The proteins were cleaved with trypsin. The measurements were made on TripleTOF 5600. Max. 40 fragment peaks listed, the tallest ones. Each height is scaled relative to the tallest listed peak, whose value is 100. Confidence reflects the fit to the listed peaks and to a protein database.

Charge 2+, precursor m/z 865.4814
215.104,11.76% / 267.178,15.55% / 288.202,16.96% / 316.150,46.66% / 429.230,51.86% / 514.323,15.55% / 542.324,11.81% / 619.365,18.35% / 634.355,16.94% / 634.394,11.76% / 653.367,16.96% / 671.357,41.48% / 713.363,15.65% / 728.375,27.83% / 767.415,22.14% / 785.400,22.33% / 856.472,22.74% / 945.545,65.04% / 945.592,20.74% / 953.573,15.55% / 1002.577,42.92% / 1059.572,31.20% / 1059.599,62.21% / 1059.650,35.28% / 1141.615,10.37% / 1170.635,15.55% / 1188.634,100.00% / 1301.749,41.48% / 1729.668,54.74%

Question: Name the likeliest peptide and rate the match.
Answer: TDVLLEGGPTLAGAFLR - 99%

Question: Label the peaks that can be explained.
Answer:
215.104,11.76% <internal-DV> / 267.178,15.55% <?> / 288.202,16.96% <y2> / 316.150,46.66% <b3> / 429.230,51.86% <b4> / 514.323,15.55% <a5> / 542.324,11.81% <b5> / 619.365,18.35% <?> / 634.355,16.94% <y6> / 634.394,11.76% <?> / 653.367,16.96% <?> / 671.357,41.48% <b6> / 713.363,15.65% <?> / 728.375,27.83% <b7> / 767.415,22.14% <?> / 785.400,22.33% <b8> / 856.472,22.74% <p-H2O(2+)> / 945.545,65.04% <y9> / 945.592,20.74% <?> / 953.573,15.55% <?> / 1002.577,42.92% <y10> / 1059.572,31.20% <?> / 1059.599,62.21% <y11> / 1059.650,35.28% <?> / 1141.615,10.37% <?> / 1170.635,15.55% <y12-H2O> / 1188.634,100.00% <y12> / 1301.749,41.48% <?> / 1729.668,54.74% <?>

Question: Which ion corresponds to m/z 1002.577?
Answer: You are looking at y10 at m/z 1002.577, which corresponds to the last 10 residues (GPTLAGAFLR), charge 1+.